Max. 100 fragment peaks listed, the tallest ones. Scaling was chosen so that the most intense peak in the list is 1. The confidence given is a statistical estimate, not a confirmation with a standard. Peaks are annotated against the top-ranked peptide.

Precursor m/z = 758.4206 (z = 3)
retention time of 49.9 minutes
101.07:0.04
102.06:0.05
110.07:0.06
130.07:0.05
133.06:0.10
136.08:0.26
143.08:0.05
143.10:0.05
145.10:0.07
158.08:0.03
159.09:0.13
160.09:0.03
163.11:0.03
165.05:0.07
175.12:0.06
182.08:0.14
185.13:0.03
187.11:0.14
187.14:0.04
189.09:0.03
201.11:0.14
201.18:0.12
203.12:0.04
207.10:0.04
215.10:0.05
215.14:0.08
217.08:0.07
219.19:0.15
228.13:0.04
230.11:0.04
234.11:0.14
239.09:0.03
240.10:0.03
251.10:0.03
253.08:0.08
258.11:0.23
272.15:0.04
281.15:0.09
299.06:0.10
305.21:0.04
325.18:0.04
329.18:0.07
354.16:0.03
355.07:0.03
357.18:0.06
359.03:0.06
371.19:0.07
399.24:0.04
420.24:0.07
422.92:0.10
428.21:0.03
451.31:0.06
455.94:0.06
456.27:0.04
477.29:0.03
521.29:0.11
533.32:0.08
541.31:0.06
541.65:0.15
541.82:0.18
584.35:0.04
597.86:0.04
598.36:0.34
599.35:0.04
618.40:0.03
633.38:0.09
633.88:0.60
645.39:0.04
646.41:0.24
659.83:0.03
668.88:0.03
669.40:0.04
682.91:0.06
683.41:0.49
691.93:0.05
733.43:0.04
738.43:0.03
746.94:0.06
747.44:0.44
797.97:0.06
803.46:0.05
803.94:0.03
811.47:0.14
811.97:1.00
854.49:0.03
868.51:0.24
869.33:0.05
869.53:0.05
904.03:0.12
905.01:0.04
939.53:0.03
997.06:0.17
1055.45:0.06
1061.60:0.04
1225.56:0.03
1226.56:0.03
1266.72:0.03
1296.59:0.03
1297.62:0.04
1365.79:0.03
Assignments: 182.08 y1, 281.15 y2, 521.29 b2, 541.82 b4^2, 598.36 b5^2, 633.88 b6^2, 683.41 b7^2, 747.44 b8^2, 811.97 b9^2, 868.51 b10^2, 904.03 b11^2, 997.06 b13^2, 803.46 b9-NH3^2, 143.08 internal AA, 185.13 internal IA, 187.11 internal DV-CO, 215.10 internal DV, 228.13 internal VQ, 230.11 internal QE-CO, 258.11 internal QE, 357.18 internal VQE, 371.19 internal QEL, 101.07 immonium Q, 102.06 immonium E, 136.08 immonium Y
Leading candidate: (+304.21)-TDK(+304.21)EIAVQELAADVY, probability 0.99
Chemical formula: C87[13C]14H165N23[15N]2O33
Calculated mass: 2272.2412 Da
Share of listed intensity explained: 53%
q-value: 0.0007
Protein: Pyruvate dehydrogenase E1 component subunit alpha (C7M84_005496, A0A3R7SUP0)
Location: 358-372
Neutral mass: 2272.240 Da
Peptide ends: one end was not made by the enzyme
Order not fixed by the main ion series: T1-D2, K3-E4, A12-D13

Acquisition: The sample comes from Penaeus vannamei. Recorded for this sample: material: hepatopancreas; treatment: white spot syndrome virus infection; time: 12 h post infection. Proteins were cut into peptides with trypsin. Acquired on Q Exactive HF.